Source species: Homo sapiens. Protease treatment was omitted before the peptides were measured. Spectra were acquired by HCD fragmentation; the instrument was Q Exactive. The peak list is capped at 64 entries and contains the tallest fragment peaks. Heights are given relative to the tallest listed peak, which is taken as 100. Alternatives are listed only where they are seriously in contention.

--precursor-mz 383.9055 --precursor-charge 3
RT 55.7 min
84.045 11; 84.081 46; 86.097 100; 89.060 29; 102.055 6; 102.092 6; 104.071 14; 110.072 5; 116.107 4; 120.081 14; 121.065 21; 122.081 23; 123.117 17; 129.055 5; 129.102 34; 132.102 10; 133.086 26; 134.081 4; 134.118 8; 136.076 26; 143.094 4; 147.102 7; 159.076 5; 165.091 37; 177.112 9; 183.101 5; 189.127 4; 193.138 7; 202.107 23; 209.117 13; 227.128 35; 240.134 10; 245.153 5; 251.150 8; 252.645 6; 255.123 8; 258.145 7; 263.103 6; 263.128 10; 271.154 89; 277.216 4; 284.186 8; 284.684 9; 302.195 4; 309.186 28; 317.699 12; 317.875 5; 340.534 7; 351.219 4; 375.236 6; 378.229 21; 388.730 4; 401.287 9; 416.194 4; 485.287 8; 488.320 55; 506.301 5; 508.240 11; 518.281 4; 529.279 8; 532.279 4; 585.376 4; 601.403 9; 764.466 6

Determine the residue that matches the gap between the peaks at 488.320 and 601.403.
That is a gap of 113.083, so it matches leucine or isoleucine (L/I) (residue mass 113.084).

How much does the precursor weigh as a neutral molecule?
(m/z − 1.00728) × 3 = 1148.695 Da.

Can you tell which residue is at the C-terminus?
Leucine or isoleucine, L/I.

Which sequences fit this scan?
KEKYISLRL [99%]

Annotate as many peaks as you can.
84.045: imm. E-H2O, 84.081: imm. K-NH3, 86.097: imm. L/I, 102.055: imm. E, 121.065: b2-NH3^2, 132.102: y1, 136.076: imm. Y, 240.134: b2-H2O, 258.145: b2, 378.229: precursor-NH3^3, 401.287: y3, 488.320: y4, 532.279: b4-NH3, 601.403: y5, 764.466: y6